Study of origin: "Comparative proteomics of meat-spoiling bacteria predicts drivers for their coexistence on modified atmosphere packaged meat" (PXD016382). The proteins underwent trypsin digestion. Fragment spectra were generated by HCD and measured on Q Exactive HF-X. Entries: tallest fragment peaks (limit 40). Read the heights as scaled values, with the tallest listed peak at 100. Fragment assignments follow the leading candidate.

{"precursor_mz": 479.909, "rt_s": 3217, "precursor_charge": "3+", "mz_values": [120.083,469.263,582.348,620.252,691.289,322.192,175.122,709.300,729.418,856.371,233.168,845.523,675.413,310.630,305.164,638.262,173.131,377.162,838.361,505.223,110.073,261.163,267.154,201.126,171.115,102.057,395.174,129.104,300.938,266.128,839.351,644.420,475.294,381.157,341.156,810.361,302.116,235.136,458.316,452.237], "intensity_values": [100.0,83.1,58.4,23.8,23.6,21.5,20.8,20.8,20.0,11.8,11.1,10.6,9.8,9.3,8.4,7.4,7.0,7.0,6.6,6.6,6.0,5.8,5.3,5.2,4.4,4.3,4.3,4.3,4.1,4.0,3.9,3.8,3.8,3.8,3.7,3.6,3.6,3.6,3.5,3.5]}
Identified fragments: 175.122 is y1, 322.192 is y2, 469.263 is y3, 235.136 is y3^2+, 582.348 is y4, 729.418 is y5, 395.174 is b3, 638.262 is b5, 709.300 is b6, 856.371 is b7, 305.164 is y2-NH3, 452.237 is y3-NH3, 377.162 is b3-H2O, 505.223 is b4-H2O, 620.252 is b5-H2O, 310.630 is b5-H2O^2+, 691.289 is b6-H2O, 838.361 is b7-H2O, 839.351 is b7-NH3, 102.057 is a1, 233.168 is FL-CO internal, 261.163 is FL internal, 266.128 is QH internal, 381.157 is HQD internal, 110.073 is imm H, 120.083 is imm F
Candidates, best first:
- EQHQDAFLFFR	99%
Modified residues: none
Elemental formula: C67H92N18O18
Monoisotopic mass: 1436.6837 Da
Bond coverage: 7 of 10
Protein match: DNA mismatch repair protein MutS (mutS, A0A1D2LYB1)
Protein positions: 15-25
Observed mass: 1436.705 Da
Order not shown by the fragments: E1-H3, Q4-D5